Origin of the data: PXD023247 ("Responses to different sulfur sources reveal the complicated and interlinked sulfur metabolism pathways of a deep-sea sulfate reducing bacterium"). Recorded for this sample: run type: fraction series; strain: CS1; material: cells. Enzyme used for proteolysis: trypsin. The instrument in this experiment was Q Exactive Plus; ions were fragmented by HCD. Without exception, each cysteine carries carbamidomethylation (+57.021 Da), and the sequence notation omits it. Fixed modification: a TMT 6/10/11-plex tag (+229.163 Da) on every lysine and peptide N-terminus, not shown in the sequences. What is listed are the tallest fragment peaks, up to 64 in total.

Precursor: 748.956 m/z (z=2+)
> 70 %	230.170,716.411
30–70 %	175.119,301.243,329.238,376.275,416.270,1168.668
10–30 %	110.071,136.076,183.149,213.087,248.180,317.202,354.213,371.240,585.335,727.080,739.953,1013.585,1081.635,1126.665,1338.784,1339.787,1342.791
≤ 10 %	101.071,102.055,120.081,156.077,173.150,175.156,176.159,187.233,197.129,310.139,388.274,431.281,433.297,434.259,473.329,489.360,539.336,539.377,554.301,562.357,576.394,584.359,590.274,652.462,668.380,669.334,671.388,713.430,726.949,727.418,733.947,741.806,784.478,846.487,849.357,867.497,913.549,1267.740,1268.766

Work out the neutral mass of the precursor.
1495.897 Da; that is (m/z − 1.00728) times 2.

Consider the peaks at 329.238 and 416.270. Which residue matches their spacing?
The distance between the peaks is 87.032, which fits the residue mass of serine (S), 87.032.

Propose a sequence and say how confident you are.
VSPASLTQIPVR
Probability correct: 99%

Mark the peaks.
175.119,y1
371.240,y3
713.430,y6
913.549,y8
1081.635,y10
1168.668,y11
329.238,b1
416.270,b2
584.359,b4
671.388,b5
784.478,b6
1013.585,b8
1126.665,b9
354.213,y3-NH3
301.243,a1
388.274,a2
739.953,precursor-H2O 2+
101.071,Imm-Q
230.170,whole tag

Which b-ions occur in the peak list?
b1, b2, b4, b5, b6, b8 and b9.